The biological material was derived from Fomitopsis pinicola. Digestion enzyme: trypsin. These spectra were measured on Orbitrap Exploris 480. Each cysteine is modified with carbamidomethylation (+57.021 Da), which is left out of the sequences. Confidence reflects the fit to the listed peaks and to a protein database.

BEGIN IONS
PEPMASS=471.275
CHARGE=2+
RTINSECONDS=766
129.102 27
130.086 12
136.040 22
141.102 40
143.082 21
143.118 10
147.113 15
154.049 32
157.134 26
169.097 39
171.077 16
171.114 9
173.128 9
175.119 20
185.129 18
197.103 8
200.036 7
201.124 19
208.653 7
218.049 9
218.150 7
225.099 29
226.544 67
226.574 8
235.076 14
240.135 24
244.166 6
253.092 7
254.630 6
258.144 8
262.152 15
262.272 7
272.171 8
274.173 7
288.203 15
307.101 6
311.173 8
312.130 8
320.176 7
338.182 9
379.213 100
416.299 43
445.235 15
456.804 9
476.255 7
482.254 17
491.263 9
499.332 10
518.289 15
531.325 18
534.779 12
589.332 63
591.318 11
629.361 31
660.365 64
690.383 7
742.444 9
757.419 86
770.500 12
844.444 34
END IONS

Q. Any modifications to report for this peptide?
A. No modifications to list.

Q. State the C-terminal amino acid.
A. Lysine [K].

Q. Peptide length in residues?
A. 10 residues long.

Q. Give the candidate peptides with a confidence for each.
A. IAPAAATQAK, probability 99%

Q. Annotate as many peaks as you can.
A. y1-18 = 129.102; y1-17 = 130.086; y1 = 147.113; a2 = 157.134; b2 = 185.129; y2-17 = 201.124; y2 = 218.150; int(APA) = 240.135; int(APAA) = 311.173; y8(2+) = 379.213; y5 = 518.289; y6 = 589.332; y7 = 660.365; y8 = 757.419